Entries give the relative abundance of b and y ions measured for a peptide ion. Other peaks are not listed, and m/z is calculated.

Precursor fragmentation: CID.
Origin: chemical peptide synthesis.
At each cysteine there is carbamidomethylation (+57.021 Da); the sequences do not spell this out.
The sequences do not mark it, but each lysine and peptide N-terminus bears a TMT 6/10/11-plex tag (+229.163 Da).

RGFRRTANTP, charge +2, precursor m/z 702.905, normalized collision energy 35
    (481.762,3%) = y8++
    (537.828,28%) = b7++
    (594.849,100%) = b8++
    (1074.648,3%) = b7+
    (1188.691,2%) = b8+

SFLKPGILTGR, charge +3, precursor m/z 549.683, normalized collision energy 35
    (175.119,7%) = y1+
    (232.140,2%) = y2+
    (317.202,6%) = b1+
    (333.188,2%) = y3+
    (446.272,8%) = y4+
    (464.271,10%) = b2+
    (467.810,100%) = b4++
    (516.336,2%) = b5++
    (535.848,20%) = y8++
    (544.847,5%) = b6++
    (559.356,2%) = y5+
    (577.355,8%) = b3+
    (592.390,10%) = y9++
    (601.389,27%) = b7++
    (616.378,4%) = y6+
    (657.931,24%) = b8++
    (665.924,19%) = y10++
    (708.455,19%) = b9++
    (713.430,47%) = y7+
    (736.966,24%) = b10++
    (934.613,3%) = b4+

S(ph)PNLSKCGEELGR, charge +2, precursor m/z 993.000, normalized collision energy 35
    (345.224,7%) = y3+
    (397.169,16%) = b1+
    (474.267,14%) = y4+
    (494.221,1%) = b2+
    (583.323,1%) = b6++
    (589.313,6%) = y8++
    (603.310,4%) = y5+
    (608.264,3%) = b3+
    (632.829,1%) = y9++
    (660.331,9%) = y6+
    (689.372,3%) = y10++
    (691.849,5%) = b8++
    (721.348,6%) = b4+
    (746.393,3%) = y11++
    (756.370,2%) = b9++
    (794.919,100%) = y12++
    (808.380,4%) = b5+
    (820.362,19%) = y7+
    (820.891,8%) = b10++
    (877.433,6%) = b11++
    (905.944,4%) = b12++
    (1165.638,1%) = b6+
    (1177.620,11%) = y8+
    (1264.652,10%) = y9+
    (1377.736,8%) = y10+
    (1511.733,6%) = b9+
    (1588.831,38%) = y12+
    (1640.776,7%) = b10+
    (1753.860,3%) = b11+
    (1810.881,2%) = b12+

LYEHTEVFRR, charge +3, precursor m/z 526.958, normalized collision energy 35
    (175.119,14%) = y1+
    (239.648,1%) = y3++
    (289.182,15%) = y4++
    (331.220,1%) = y2+
    (343.254,4%) = b1+
    (353.703,4%) = y5++
    (386.713,24%) = b4++
    (404.227,13%) = y6++
    (437.237,11%) = b5++
    (472.757,60%) = y7++
    (478.288,14%) = y3+
    (501.758,30%) = b6++
    (506.318,100%) = b2+
    (537.278,5%) = y8++
    (551.293,7%) = b7++
    (577.357,10%) = y4+
    (618.810,8%) = y9++
    (624.827,5%) = b8++
    (635.360,46%) = b3+
    (702.877,62%) = b9++
    (706.399,6%) = y5+
    (772.419,6%) = b4+
    (807.447,3%) = y6+
    (1002.509,1%) = b6+
    (1248.646,1%) = b8+

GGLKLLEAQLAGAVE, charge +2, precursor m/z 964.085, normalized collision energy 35
    (559.309,1%) = y6+
    (585.387,15%) = b7++
    (620.905,10%) = b8++
    (684.934,67%) = b9++
    (741.476,65%) = b10++
    (776.995,51%) = b11++
    (805.506,98%) = b12++
    (814.555,4%) = b4+
    (841.024,100%) = b13++
    (890.558,45%) = b14++
    (927.639,4%) = b5+
    (1040.723,7%) = b6+
    (1169.766,10%) = b7+
    (1240.803,7%) = b8+
    (1368.861,7%) = b9+
    (1481.946,4%) = b10+
    (1552.983,2%) = b11+